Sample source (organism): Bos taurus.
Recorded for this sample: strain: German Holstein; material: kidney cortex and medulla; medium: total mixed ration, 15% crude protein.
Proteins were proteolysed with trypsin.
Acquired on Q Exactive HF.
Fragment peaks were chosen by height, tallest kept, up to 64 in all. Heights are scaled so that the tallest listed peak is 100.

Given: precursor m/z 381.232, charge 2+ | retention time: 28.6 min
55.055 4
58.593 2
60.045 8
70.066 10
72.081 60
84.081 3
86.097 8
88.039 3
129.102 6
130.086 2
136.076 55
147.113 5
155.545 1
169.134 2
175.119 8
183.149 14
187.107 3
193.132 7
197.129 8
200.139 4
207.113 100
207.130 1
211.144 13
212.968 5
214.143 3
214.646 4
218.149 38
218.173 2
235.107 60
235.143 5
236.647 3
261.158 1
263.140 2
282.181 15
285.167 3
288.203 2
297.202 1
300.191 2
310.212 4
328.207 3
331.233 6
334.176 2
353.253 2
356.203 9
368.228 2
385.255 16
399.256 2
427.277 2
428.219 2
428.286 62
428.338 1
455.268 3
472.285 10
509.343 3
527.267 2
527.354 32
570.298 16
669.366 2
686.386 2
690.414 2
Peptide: AYVPIAK [confident]
PTMs: none | Formula: C37H60N8O9 | Monoisotopic mass: 760.4483 Da | Bonds covered: 6 of 6 | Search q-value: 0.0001 | Protein's organism: Bos taurus
Explained peaks:
147.113  y1
218.149  y2
331.233  y3
428.286  y4
214.646  y4^2
527.354  y5
690.414  y6
235.107  b2
334.176  b3
129.102  y1-H2O
130.086  y1-NH3
200.139  y2-H2O
207.113  a2
169.134  internal VP-CO
183.149  internal PI-CO
197.129  internal VP
211.144  internal PI
235.143  internal YV-CO
263.140  internal YV
282.181  internal PIA
310.212  internal VPI
70.066  imm(P)
72.081  imm(V)
84.081  imm(K-NH3)
86.097  imm(L/I)
136.076  imm(Y)